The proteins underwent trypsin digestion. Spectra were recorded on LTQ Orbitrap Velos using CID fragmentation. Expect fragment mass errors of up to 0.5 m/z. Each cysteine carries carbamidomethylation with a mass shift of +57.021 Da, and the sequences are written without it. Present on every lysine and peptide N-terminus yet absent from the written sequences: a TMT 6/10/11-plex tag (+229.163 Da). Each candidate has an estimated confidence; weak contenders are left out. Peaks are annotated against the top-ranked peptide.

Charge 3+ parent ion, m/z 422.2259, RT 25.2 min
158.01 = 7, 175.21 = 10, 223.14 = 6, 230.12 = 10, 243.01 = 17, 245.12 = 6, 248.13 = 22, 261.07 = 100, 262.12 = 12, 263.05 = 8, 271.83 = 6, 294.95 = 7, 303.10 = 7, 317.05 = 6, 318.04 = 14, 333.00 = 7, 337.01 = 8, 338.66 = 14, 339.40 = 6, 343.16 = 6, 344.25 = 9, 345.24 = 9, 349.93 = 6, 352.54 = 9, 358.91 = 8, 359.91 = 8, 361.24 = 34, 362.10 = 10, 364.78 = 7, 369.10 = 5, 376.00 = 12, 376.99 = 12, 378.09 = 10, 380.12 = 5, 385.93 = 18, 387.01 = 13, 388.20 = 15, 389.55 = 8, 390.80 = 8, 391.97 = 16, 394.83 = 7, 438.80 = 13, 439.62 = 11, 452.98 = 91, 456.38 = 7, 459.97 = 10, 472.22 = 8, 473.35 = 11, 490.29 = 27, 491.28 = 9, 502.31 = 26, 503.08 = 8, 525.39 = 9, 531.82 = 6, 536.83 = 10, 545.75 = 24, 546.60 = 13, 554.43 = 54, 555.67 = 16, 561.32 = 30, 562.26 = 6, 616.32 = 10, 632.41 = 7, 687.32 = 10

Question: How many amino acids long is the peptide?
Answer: The peptide is 9 residues long.

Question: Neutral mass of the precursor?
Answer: It comes to 1263.656 Da, via (m/z − 1.00728) × 3.

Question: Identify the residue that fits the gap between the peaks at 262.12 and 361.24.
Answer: Peak-to-peak difference 99.12; matches valine (V), residue mass 99.07.

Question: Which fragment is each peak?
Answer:
175.21	y1 +R
262.12	y2 +S
361.24	y3 +V
490.29	y4 +E
561.32	y5 +A
632.41	y6 +A
473.35	b2 +RS
452.98	b6++
502.31	b7++ +V
545.75	b8++ +S
245.12	y2-NH3
456.38	b2-NH3
616.32	b3-NH3
362.10	y3 M+1
491.28	y4 M+1
562.26	y5 M+1

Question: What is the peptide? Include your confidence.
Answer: {"RSCAAEVSR": "99%"}

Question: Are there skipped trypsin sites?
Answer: The count is 1, after R1.

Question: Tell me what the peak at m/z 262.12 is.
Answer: The peak at m/z 262.12 is assigned to y2, which represents the last 2 residues (SR), charge 1+.

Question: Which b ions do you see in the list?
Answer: b2, b6, b7 and b8.

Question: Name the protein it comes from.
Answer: J domain-containing protein (PECAL_1P01420, A0A8J2WW62), residues 314 to 322; it is shared, with other genes numbering 1.